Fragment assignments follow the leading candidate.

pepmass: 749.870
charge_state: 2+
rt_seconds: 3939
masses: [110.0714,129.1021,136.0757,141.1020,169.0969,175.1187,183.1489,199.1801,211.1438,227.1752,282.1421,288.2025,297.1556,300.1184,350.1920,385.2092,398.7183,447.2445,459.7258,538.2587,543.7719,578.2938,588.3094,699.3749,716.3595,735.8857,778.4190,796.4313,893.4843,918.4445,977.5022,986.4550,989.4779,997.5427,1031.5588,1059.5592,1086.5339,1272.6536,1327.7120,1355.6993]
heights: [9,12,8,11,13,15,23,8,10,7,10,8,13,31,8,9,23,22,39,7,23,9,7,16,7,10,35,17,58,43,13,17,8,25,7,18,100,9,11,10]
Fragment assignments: 175.1187 = y1 +R, 918.4445 = y8, 459.7258 = y8²⁺, 989.4779 = y9 +A, 1086.5339 = y10 +P, 543.7719 = y10²⁺, 300.1184 = b3 +SDP
Best match: SDPLPAPSQC[+57.0215]ALSR [90%]
PTMs: carbamidomethylation on C10 | Intensity explained: 36% | Protein: Constitutive coactivator of PPAR-gamma-like protein 2 (Fam120c, Q8C3F2) | Location: 1041-1054 | Species: Mus musculus | Observed mass: 1497.725 Da

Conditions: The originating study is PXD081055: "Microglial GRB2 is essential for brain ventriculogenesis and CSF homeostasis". Source organism: Mus musculus. Protein digestion was performed with trypsin. Which instrument and fragmentation? Q Exactive Plus and HCD.